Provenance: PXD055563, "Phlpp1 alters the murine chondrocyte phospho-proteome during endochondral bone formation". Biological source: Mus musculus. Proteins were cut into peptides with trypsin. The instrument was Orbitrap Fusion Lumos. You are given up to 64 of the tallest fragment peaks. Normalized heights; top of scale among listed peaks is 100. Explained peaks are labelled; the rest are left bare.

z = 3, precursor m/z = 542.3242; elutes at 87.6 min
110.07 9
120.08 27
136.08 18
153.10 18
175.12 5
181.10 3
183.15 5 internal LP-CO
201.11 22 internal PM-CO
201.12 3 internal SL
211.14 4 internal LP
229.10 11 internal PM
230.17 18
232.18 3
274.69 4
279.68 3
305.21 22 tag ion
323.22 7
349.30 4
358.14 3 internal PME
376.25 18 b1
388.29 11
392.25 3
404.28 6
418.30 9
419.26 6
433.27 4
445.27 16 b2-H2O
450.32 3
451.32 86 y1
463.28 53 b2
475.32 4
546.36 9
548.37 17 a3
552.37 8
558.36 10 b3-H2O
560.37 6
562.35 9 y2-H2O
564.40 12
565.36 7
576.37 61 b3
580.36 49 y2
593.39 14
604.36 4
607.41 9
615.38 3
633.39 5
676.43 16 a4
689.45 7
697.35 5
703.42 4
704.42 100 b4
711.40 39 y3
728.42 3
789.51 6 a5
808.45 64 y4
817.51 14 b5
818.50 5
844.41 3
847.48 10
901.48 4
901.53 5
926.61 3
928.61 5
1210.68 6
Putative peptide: [+304.2071]-ASLQLPMEK[+304.2071] - very high
Modifications: a TMTpro tag on the N-terminus and a TMTpro tag on K9; Molecular formula: C60[13C]14H127N13[15N]4O20S; Calculated mass: 1623.9515 Da; Mass error: -0.5 ppm; Bond coverage: 8 of 8; Protein's organism: Mus musculus; Measured neutral mass: 1623.951 Da; Order not fixed by the main ion series: none